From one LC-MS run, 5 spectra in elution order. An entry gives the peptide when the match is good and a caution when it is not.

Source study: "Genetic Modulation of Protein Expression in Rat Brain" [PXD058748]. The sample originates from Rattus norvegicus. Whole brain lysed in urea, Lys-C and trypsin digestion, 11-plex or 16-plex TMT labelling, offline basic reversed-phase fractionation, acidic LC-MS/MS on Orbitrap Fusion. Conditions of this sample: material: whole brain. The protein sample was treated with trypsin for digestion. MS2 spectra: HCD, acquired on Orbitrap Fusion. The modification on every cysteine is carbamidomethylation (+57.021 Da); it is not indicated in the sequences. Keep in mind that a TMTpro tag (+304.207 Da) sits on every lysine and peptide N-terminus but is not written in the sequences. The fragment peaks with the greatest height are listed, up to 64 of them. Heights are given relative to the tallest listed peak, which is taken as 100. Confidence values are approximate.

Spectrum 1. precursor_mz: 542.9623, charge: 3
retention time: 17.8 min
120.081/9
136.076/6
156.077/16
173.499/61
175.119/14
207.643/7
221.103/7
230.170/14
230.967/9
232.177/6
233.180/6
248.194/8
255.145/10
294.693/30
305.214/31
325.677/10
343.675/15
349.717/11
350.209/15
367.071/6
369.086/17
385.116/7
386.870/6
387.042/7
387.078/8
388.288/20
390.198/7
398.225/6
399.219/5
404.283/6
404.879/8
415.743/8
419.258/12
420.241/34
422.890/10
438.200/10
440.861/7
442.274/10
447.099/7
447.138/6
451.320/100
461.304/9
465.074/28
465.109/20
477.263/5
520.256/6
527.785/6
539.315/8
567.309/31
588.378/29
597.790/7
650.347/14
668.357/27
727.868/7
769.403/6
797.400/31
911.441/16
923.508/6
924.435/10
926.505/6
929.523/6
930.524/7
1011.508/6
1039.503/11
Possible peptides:
* DFTENQHK 99%
Protein match: Ubiquitin carboxyl-terminal hydrolase 8 (Usp8, D3ZN39)
Observed mass: 1625.865 Da
Assignments: 451.320 (y1), 588.378 (y2), 294.693 (y2^2), 415.743 (y4^2), 420.241 (b1), 567.309 (b2), 668.357 (b3), 797.400 (b4), 911.441 (b5), 1039.503 (b6), 350.209 (y3-NH3^2), 650.347 (b3-H2O), 539.315 (a2), 769.403 (a4), 1011.508 (a6), 120.081 (Imm-F), 305.214 (intact tag)

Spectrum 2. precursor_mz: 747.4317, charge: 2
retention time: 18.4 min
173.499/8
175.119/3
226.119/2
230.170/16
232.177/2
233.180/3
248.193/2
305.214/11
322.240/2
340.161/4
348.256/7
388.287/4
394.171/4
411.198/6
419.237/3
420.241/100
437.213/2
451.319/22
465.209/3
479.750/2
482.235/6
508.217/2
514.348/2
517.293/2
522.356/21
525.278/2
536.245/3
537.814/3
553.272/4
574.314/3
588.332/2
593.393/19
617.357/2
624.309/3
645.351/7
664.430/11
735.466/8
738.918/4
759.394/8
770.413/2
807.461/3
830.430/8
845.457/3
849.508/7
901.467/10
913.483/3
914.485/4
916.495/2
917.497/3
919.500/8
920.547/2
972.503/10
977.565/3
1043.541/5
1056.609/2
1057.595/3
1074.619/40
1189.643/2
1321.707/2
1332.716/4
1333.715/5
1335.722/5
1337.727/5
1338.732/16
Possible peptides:
* DPAVGQNGK 55%
Observed mass: 1492.849 Da
Assignments: 451.319 (y1), 807.461 (y5), 977.565 (y7), 1074.619 (y8), 537.814 (y8^2), 420.241 (b1), 517.293 (b2), 588.332 (b3), 1043.541 (b8), 1057.595 (y8-NH3), 738.918 (precursor-NH3^2), 305.214 (intact tag)

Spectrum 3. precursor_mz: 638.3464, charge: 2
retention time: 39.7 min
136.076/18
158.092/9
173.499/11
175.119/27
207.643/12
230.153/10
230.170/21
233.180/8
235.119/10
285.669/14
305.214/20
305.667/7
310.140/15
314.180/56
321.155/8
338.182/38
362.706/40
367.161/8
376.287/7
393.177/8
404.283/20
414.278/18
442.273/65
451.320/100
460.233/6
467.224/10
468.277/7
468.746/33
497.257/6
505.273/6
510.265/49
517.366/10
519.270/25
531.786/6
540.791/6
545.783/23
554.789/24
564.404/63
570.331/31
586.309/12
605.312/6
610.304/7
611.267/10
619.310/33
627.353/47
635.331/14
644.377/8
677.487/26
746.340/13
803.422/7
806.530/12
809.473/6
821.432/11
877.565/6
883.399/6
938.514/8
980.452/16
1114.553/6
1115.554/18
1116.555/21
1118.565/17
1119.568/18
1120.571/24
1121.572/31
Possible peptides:
* VLYEEYR 90%
Protein match: Na(+)/citrate cotransporter (Slc13a5, Q8CJ44)
Observed mass: 1274.678 Da
Assignments: 175.119 (y1), 338.182 (y2), 467.224 (y3), 404.283 (b1), 517.366 (b2), 809.473 (b4), 938.514 (b5), 158.092 (y1-NH3), 321.155 (y2-NH3), 376.287 (a1), 136.076 (Imm-Y), 305.214 (intact tag)

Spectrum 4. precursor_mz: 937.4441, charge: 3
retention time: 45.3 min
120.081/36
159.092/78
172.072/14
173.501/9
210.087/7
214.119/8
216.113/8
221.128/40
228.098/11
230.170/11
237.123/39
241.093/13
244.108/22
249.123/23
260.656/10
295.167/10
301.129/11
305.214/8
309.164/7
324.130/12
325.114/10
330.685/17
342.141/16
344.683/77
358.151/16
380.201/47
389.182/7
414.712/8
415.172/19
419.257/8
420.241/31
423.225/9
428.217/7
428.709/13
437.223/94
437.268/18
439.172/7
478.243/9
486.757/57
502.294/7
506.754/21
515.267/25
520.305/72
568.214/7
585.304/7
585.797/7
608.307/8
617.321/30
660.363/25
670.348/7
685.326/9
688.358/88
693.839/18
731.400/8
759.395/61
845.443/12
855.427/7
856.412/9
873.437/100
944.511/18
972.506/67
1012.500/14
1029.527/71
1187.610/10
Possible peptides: unknown
Observed mass: 2809.310 Da

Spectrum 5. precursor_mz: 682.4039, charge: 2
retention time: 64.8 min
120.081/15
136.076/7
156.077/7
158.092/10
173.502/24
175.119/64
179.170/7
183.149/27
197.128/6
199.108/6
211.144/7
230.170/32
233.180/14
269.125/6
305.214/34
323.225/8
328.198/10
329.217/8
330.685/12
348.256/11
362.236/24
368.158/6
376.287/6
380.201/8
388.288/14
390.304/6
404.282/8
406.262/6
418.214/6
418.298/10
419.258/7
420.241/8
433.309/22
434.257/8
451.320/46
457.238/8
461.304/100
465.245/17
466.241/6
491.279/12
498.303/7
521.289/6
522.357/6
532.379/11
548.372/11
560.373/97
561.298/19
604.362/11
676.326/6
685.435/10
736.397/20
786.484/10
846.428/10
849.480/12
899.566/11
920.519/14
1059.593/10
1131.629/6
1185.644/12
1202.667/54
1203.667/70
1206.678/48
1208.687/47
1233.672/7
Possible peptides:
* CLTGLAVGLR 95%
Protein match: Cytoskeleton-associated protein 5 (Ckap5, A0A8I6ALB1)
Observed mass: 1362.793 Da
Assignments: 175.119 (y1), 685.435 (y7), 786.484 (y8), 899.566 (y9), 465.245 (b1), 736.397 (b4), 849.480 (b5), 920.519 (b6), 158.092 (y1-NH3), 328.198 (y3-NH3), 498.303 (y5-NH3), 305.214 (intact tag)